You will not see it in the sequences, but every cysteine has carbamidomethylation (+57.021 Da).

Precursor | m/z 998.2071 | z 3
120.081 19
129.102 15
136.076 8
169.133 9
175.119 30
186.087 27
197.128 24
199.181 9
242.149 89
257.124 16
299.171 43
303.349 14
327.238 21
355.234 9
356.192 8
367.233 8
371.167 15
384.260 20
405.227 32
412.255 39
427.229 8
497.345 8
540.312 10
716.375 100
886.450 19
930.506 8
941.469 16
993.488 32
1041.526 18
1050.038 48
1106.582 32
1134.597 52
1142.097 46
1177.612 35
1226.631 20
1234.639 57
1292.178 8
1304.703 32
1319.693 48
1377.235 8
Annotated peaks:
120.081: Imm-F
169.133: internal PV-CO
175.119: y1
186.087: internal NA
197.128: internal PV
242.149: b3
257.124: internal NAA
299.171: internal INA
327.238: a4
355.234: b4
356.192: internal GINA
384.260: a5
405.227: y3
412.255: b5
716.375: y6
930.506: y8
941.469: y18-NH3²⁺
993.488: y19²⁺
1041.526: y20-NH3²⁺
1050.038: y20²⁺
1106.582: y21²⁺
1134.597: y10
1142.097: y22²⁺
1177.612: y23²⁺
1234.639: y24²⁺
1304.703: y12
1319.693: y26²⁺
Best match: GALIGINAAILSQTGGNHGIGFTIPVDMVR (prob. 99%)
Elemental formula: C132H218N38O39S
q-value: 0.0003
Observed mass: 2991.599 Da

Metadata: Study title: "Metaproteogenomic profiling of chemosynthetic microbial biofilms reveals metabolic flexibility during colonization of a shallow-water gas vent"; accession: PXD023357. The sample: organism: microbial mat metagenome (Epsilon- and Gammaproteobacteria); material: filamentous microbial biofilm; setting: shallow-water marine gas vent, about 3 m depth; extract: total protein, Laemmli buffer and urea, in-gel trypsin digest; method: label-free nanoLC-MS/MS, C18, Q Exactive HF, data-dependent acquisition. The digesting enzyme was trypsin.